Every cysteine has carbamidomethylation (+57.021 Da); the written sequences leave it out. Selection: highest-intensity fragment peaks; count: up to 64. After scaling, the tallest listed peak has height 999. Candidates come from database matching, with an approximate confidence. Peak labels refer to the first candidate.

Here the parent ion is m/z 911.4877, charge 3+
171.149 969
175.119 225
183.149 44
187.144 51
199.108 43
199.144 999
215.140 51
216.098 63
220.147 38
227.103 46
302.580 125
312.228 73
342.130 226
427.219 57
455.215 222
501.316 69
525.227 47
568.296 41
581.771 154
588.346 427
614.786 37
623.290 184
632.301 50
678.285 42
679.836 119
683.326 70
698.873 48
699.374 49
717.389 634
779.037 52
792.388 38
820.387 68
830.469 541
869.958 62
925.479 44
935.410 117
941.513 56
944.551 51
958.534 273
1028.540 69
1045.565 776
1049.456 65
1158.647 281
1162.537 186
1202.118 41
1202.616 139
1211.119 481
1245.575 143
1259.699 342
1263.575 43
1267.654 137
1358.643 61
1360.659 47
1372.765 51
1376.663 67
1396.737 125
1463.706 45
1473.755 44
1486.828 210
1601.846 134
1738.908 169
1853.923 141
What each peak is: 175.119 -> y1 +R | 501.316 -> y4 +NIV | 588.346 -> y5 +S | 717.389 -> y6 +E | 830.469 -> y7 +I | 958.534 -> y8 +Q | 1045.565 -> y9 +S | 1158.647 -> y10 +L | 1259.699 -> y11 +T | 1372.765 -> y12 +L | 1486.828 -> y13 +N | 1601.846 -> y14 +D | 1738.908 -> y15 +H | 869.958 -> y15^2 | 1853.923 -> y16 +D | 1211.119 -> y21^2 | 1267.654 -> y22^2 +L | 199.144 -> b2 +VV | 312.228 -> b3 +L | 1360.659 -> b12 | 1473.755 -> b13 +L | 699.374 -> y6-H2O | 941.513 -> y8-NH3 | 1028.540 -> y9-NH3 | 1202.118 -> y21-H2O^2 | 1202.616 -> y21-NH3^2 | 171.149 -> a2 | 187.144 -> int(LT-CO) | 199.108 -> int(PE-CO) | 215.140 -> int(LT) | 216.098 -> int(SQ) | 227.103 -> int(PE) | 342.130 -> int(PED) | 455.215 -> int(LPED) | 568.296 -> int(PEDLI) | 683.326 -> int(PEDLID)
ID: VVLPEDLIDHDNLTLSQIESNIVR, probability 0.99
Mods: none | Calculated mass: 2731.4392 Da | Error: +0.7 ppm | Taxon: Cajanus cajan | Measured neutral mass: 2731.441 Da | Residues the ladder does not order: P4-I8, N21-V23

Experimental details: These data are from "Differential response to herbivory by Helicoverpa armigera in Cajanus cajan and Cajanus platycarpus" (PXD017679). The analysed material came from Cajanus cajan. Conditions of this sample: material: leaf. Digestion: trypsin. Instrument = Q Exactive HF.